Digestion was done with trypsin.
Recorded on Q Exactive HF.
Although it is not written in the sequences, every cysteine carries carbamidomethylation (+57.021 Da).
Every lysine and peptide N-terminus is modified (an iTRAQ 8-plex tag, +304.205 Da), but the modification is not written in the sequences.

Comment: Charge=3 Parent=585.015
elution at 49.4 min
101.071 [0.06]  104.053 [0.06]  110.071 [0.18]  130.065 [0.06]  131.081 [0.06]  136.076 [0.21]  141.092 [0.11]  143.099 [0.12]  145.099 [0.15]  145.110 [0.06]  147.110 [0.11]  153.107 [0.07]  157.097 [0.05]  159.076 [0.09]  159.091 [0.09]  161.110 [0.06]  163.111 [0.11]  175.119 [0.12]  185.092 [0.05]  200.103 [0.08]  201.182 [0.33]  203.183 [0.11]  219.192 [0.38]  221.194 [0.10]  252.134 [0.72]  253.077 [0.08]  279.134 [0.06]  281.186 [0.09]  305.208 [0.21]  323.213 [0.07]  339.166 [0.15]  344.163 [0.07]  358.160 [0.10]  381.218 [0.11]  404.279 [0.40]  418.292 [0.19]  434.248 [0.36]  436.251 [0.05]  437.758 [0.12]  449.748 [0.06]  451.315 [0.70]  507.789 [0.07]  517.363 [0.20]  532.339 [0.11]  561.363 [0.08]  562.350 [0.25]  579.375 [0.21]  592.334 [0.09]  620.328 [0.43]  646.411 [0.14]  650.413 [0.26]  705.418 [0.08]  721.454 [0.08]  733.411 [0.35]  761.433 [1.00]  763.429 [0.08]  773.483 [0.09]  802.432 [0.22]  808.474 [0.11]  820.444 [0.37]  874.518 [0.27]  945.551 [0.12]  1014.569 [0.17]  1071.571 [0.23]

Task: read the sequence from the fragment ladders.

With a charge of 3+, the precursor at m/z 585.015 amounts to 1752.023 Da as a neutral molecule.

y ions in order from the C-terminus, measured from water plus a proton (19.018):
y1 451.315: +432.297 = K(+304.21)
y2 579.375: +128.060 = Q
y3 650.413: +71.038 = A
y4 721.454: +71.041 = A
y5 808.474: +87.020 = S
The whole peptide (MH+) lies 944.56 above the last y ion, matching a gap, not read here

b ladder from the N-terminus, baseline proton = 1.007:
b1 404.279: +403.272 = V with the terminal +304.21
b2 517.363: +113.084 = L/I
b3 646.411: +129.048 = E
b4 761.433: +115.022 = D
b5 874.518: +113.085 = L/I
b6 945.551: +71.033 = A

VLEDLASAAQK, calculated mass 1752.024 Da, is the peptide that was matched. Note that the steps do not separate L from I.

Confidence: 0.99
Ions assigned: 101.071: imm Q, 358.160: internal-LED, 404.279: b1, 451.315: y1, 517.363: b2, 561.363: y2-H2O, 562.350: y2-NH3, 579.375: y2, 646.411: b3, 650.413: y3, 721.454: y4, 761.433: b4, 808.474: y5, 874.518: b5, 945.551: b6, 1014.569: b7-H2O